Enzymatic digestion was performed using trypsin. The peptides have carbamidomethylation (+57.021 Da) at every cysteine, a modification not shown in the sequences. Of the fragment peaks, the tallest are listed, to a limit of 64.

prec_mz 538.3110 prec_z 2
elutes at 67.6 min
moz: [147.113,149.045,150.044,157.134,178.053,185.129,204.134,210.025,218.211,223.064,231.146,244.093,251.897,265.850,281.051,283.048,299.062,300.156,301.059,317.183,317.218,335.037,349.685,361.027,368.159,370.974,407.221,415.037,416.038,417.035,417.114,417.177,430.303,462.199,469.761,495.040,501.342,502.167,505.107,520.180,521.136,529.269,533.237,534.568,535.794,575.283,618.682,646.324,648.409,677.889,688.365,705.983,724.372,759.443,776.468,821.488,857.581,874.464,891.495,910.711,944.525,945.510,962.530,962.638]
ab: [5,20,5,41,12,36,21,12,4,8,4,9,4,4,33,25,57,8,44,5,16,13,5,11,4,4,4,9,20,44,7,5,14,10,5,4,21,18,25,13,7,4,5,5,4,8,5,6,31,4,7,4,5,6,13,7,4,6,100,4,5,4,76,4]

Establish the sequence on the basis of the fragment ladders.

From precursor m/z 538.3110 and charge 2+, the neutral mass comes to 1074.607 Da.

We read the y series from the C-terminus, starting from water plus a proton (19.018):
y1 147.113: +128.095 = K
y2 204.134: +57.021 = G
y3 317.218: +113.084 = L/I
y4 430.303: +113.085 = L/I
y5 501.342: +71.039 = A
y6 648.409: +147.067 = F
y7 776.468: +128.059 = Q
y8 891.495: +115.027 = D
y9 962.530: +71.035 = A
Difference between MH+ and the last y ion: 113.08 = L/I

b series, N-terminal end first, starting from the mass of a proton (1.007):
b2 185.129: +184.122 = maybe A + L/I; order not shown
b3 300.156: +115.027 = D
b5 575.283: +275.127 = maybe F + Q, or K + M(+15.99); order not shown
b6 646.324: +71.041 = A

Peptide matched to the spectrum: IADQFALLGK, computed mass 1074.607 Da. The ladders do not distinguish L from I.

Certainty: 0.99
Fragment ions:
y1 +K 147.11
y2 +G 204.13
y3 +L 317.22
y4 +L 430.30
y5 +A 501.34
y6 +F 648.41
y7 +Q 776.47
y8 +D 891.50
y9 +A 962.53
b2 +IA 185.13
b3 +D 300.16
b5 +QF 575.28
b6 +A 646.32
y7-NH3 759.44
y8-NH3 874.46
y9-H2O 944.53
y9-NH3 945.51
a2 157.13
int(DQ) 244.09
int(ADQF) 462.20